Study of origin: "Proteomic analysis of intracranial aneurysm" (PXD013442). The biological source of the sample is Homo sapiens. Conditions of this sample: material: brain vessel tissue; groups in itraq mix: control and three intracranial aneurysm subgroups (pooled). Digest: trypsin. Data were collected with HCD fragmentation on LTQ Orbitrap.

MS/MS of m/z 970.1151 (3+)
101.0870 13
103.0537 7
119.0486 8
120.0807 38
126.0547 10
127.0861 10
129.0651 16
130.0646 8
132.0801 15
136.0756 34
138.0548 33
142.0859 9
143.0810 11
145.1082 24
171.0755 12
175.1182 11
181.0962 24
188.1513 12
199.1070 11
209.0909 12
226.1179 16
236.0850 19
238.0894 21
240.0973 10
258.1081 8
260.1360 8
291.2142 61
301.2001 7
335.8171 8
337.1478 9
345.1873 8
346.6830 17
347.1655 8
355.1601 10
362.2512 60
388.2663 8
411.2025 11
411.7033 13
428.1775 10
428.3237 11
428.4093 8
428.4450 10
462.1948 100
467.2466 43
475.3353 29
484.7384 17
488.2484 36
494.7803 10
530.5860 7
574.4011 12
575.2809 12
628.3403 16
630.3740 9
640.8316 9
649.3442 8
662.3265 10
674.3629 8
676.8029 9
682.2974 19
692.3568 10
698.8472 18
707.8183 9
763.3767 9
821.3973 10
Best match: [iTRAQ4plex]-H[Carbamidomethyl]QPQEFPTYVEPTNDEIC[Carbamidomethyl]EAFR (40%); or anything else (60%)
Precursor neutral mass: 2907.323 Da
Peaks accounted for:
mz,ion
120.0807,imm F
136.0756,imm Y
145.1082,whole tag
175.1182,y1
337.1478,int PQE-H2O
346.6830,b4(2+)
355.1601,int PQE
411.2025,b5(2+)
428.1775,int PTND
467.2466,b2
484.7384,b6(2+)
575.2809,b8-NH3(2+)
682.2974,y5
692.3568,b4
821.3973,b5